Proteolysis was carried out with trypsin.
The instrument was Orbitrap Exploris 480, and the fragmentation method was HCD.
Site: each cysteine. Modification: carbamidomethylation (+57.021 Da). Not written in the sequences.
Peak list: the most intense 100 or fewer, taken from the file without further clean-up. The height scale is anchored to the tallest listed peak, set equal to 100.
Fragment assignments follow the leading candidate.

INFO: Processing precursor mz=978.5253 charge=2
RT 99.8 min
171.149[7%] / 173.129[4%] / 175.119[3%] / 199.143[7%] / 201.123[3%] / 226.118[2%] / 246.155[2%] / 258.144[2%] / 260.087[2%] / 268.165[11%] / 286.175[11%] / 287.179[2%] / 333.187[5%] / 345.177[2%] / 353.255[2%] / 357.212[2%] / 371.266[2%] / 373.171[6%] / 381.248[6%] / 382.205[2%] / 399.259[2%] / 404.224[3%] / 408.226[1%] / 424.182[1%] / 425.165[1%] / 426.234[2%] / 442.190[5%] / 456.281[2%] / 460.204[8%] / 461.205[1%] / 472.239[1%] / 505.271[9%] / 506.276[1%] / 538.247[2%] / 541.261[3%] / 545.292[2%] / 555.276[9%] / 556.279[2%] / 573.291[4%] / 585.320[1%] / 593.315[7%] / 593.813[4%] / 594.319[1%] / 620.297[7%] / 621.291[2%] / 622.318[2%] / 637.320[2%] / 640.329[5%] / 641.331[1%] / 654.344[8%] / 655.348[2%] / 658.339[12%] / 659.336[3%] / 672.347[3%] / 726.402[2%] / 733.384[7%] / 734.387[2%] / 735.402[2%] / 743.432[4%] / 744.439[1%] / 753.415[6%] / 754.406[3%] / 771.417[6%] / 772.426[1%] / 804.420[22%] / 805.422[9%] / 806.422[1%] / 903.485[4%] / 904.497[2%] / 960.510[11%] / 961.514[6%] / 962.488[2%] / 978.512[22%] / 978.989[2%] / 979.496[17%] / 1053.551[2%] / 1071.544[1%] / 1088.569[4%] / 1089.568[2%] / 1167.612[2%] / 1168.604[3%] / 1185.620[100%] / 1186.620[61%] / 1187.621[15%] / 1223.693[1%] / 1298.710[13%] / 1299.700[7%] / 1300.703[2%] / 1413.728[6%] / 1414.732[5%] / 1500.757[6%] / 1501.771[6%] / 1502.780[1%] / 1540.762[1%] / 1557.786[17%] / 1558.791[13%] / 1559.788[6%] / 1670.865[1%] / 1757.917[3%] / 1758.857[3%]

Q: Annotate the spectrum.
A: 175.119 -> y1, 246.155 -> y2, 333.187 -> y3, 404.224 -> y4, 505.271 -> y5, 620.297 -> y6, 733.384 -> y7, 804.420 -> y8, 903.485 -> y9, 960.510 -> y10, 1088.569 -> y11, 1185.620 -> y12, 593.315 -> y12++, 1298.710 -> y13, 1413.728 -> y14, 1500.757 -> y15, 1557.786 -> y16, 1670.865 -> y17, 199.143 -> b2, 286.175 -> b3, 399.259 -> b4, 456.281 -> b5, 658.339 -> b7, 771.417 -> b8, 1053.551 -> b11, 1071.544 -> y11-NH3, 1167.612 -> y12-H2O, 1540.762 -> y16-NH3, 268.165 -> b3-H2O, 381.248 -> b4-H2O, 640.329 -> b7-H2O, 753.415 -> b8-H2O, 171.149 -> a2, 371.266 -> a4, 743.432 -> a8, 173.129 -> internal SI-CO, 201.123 -> internal SI, 226.118 -> internal PQ, 258.144 -> internal SIG, 260.087 -> internal GSD, 345.177 -> internal SIGS, 357.212 -> internal VSIG, 373.171 -> internal IGSD, 382.205 -> internal PQGV, 287.179 -> b3 13C, 506.276 -> y5 13C, 593.813 -> y12++ 13C, 594.319 -> y12++ 13C2, 641.331 -> b7-H2O 13C, 659.336 -> b7 13C, 734.387 -> y7 13C, 744.439 -> a8 13C, 772.426 -> b8 13C, 805.422 -> y8 13C, 806.422 -> y8 13C2, 961.514 -> y10 13C, 1089.568 -> y11 13C, 1186.620 -> y12 13C, 1187.621 -> y12 13C2, 1414.732 -> y14 13C, 1501.771 -> y15 13C, 1502.780 -> y15 13C2, 1558.791 -> y16 13C, 1559.788 -> y16 13C2

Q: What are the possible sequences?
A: VVSIGSDLPQGVALDTASAR [0.99]